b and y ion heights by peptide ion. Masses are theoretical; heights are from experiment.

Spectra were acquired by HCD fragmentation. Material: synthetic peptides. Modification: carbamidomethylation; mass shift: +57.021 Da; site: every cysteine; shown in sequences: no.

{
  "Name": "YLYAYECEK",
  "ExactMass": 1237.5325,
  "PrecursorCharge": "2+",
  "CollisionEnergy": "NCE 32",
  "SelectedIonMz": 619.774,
  "peakList": {"147.113": [3, "y1"],"276.155": [5, "y2"],"277.155": [55, "b2"],"364.650": [1, "y5(2+)"],"436.186": [39, "y3"],"440.218": [7, "b3"],"481.700": [2, "y7(2+)"],"511.255": [2, "b4"],"565.229": [22, "y4"],"728.292": [47, "y5"],"799.329": [54, "y6"],"962.392": [100, "y7"],"963.392": [37, "b7"],"1075.476": [10, "y8"]}
}

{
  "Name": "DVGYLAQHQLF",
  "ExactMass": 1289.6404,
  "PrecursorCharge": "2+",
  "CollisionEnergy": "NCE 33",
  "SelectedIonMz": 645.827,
  "peakList": {"166.086": [42, "y1"],"215.103": [90, "b2"],"272.124": [100, "b3"],"279.170": [10, "y2"],"428.737": [2, "y7(2+)"],"435.187": [21, "b4"],"510.269": [1, "y8(2+)"],"544.288": [32, "y4"],"548.271": [5, "b5"],"619.309": [2, "b6"],"672.346": [5, "y5"],"743.383": [18, "y6"],"856.468": [19, "y7"],"884.426": [3, "b8"],"1012.485": [8, "b9"],"1019.531": [3, "y8"],"1076.552": [13, "y9"],"1125.569": [2, "b10"]}
}

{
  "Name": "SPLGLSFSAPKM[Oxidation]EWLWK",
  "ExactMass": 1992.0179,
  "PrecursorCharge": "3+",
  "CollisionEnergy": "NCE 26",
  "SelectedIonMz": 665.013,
  "peakList": {"147.113": [14, "y1"],"185.092": [27, "b2"],"298.176": [16, "b3"],"333.192": [3, "y2"],"355.198": [7, "b4"],"468.282": [6, "b5"],"567.294": [9, "y8(2+)"],"602.813": [4, "y9(2+)"],"646.329": [10, "y10(2+)"],"719.863": [7, "y11(2+)"],"763.379": [30, "y12(2+)"],"789.414": [7, "b8"],"819.921": [21, "y13(2+)"],"848.432": [100, "y14(2+)"],"904.974": [57, "y15(2+)"],"953.500": [3, "y16(2+)"]}
}

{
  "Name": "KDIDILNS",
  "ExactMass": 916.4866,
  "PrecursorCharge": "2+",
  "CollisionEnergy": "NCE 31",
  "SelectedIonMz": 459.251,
  "peakList": {"106.050": [20, "y1"],"220.093": [32, "y2"],"244.129": [19, "b2"],"357.213": [22, "b3"],"472.240": [55, "b4"],"585.324": [100, "b5"],"698.408": [29, "b6"]}
}

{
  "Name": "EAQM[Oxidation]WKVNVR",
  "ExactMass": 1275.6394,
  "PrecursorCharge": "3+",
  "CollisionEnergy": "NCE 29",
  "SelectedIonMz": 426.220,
  "peakList": {"175.119": [19, "y1"],"201.087": [1, "b2"],"274.187": [13, "y2"],"308.200": [29, "y5(2+)"],"388.230": [65, "y3"],"401.240": [33, "y6(2+)"],"474.758": [59, "y7(2+)"],"487.299": [100, "y4"],"538.787": [10, "y8(2+)"],"574.306": [9, "y9(2+)"],"615.394": [39, "y5"],"801.473": [21, "y6"],"948.508": [2, "y7"]}
}

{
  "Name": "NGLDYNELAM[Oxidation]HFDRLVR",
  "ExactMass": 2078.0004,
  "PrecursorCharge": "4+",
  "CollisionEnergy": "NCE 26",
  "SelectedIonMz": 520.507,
  "peakList": {"172.072": [24, "b2"],"175.119": [4, "y1"],"272.190": [4, "y4(2+)"],"285.156": [18, "b3"],"387.538": [5, "y9(3+)"],"400.183": [5, "b4"],"403.238": [3, "y6(2+)"],"425.233": [7, "y10(3+)"],"468.247": [8, "y11(3+)"],"471.767": [11, "y7(2+)"],"506.261": [29, "y12(3+)"],"543.373": [2, "y4"],"545.285": [15, "y8(2+)"],"560.616": [32, "y13(3+)"],"563.246": [1, "b5"],"580.803": [74, "y9(2+)"],"598.958": [100, "y14(3+)"],"602.614": [5, "b15(3+)"],"636.653": [16, "y15(3+)"],"637.345": [56, "y10(2+)"],"655.660": [16, "y16(3+)"],"677.289": [1, "b6"],"701.867": [36, "y11(2+)"],"758.888": [40, "y12(2+)"],"806.332": [4, "b7"],"840.420": [15, "y13(2+)"],"897.933": [15, "y14(2+)"],"903.417": [5, "b15(2+)"]}
}

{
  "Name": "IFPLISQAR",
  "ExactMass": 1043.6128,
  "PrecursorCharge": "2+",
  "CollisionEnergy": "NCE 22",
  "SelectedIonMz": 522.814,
  "peakList": {"261.160": [12, "b2"],"392.737": [100, "y7(2+)"],"461.247": [3, "y4"],"466.272": [5, "y8(2+)"],"574.331": [5, "y5"],"687.415": [2, "y6"],"784.468": [30, "y7"]}
}

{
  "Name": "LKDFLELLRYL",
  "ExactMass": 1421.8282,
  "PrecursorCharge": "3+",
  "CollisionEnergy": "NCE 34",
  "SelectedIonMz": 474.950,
  "peakList": {"132.102": [10, "y1"],"242.186": [6, "b2"],"282.679": [2, "y4(2+)"],"339.221": [3, "y5(2+)"],"357.213": [10, "b3"],"451.266": [43, "y3"],"460.284": [2, "y7(2+)"],"504.282": [17, "b4"],"564.350": [100, "y4"],"617.366": [9, "b5"],"646.374": [2, "b10(2+)"],"655.379": [3, "y10(2+)"],"677.434": [79, "y5"],"746.408": [11, "b6"],"806.477": [38, "y6"],"859.492": [3, "b7"],"919.561": [2, "y7"],"1066.630": [3, "y8"]}
}

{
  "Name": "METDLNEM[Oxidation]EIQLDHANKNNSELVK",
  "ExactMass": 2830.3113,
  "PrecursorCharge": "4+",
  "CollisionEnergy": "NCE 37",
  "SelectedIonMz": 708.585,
  "peakList": {"147.113": [50, "y1"],"246.181": [36, "y2"],"261.090": [100, "b2"],"359.265": [24, "y3"],"362.138": [14, "b3"],"418.558": [5, "y11(3+)"],"477.165": [18, "b4"],"488.308": [7, "y4"],"575.340": [14, "y5"],"590.249": [7, "b5"],"627.333": [40, "y11(2+)"],"684.847": [17, "y12(2+)"],"689.383": [11, "y6"],"704.292": [9, "b6"],"741.389": [19, "y13(2+)"],"803.426": [24, "y7"],"805.418": [34, "y14(2+)"],"861.960": [23, "y15(2+)"],"926.482": [26, "y16(2+)"],"1045.564": [30, "y9"],"1116.601": [24, "y10"],"1121.542": [6, "y19(2+)"],"1253.660": [22, "y11"],"1368.687": [14, "y12"],"1481.771": [6, "y13"]}
}